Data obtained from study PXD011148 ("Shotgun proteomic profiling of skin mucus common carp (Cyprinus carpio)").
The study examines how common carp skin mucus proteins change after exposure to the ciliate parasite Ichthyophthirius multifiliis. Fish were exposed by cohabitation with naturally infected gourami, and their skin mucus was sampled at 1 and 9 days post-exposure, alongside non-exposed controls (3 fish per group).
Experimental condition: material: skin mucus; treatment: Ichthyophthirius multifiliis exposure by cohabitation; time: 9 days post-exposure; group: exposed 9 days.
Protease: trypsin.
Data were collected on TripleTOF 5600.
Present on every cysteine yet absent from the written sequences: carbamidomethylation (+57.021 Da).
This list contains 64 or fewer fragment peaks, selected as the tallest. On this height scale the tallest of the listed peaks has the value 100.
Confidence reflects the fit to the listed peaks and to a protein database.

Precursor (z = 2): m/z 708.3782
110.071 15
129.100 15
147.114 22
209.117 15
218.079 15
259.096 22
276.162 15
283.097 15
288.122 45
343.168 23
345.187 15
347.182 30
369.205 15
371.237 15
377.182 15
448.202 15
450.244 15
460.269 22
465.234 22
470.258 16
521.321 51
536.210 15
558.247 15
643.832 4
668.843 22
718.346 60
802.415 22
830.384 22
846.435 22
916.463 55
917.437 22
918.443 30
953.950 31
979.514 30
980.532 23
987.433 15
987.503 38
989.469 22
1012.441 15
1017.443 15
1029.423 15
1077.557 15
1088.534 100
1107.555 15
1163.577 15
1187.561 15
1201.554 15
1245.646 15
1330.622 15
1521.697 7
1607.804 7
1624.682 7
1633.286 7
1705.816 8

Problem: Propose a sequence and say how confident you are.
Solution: {"ITITANNNNIAEK": 0.99}

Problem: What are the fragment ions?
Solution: 147.11 y1, 276.16 y2, 460.27 y4, 802.42 y7, 916.46 y8, 987.50 y9, 1088.53 y10

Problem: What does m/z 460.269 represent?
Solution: The annotation at m/z 460.269 is y4, which stands for the last 4 residues (IAEK), charge 1+.

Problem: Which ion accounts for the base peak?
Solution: m/z 1088.534: y10, the last 10 residues (TANNNNIAEK), charge 1+.

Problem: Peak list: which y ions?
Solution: y1, y2, y4, y7, y8, y9 and y10.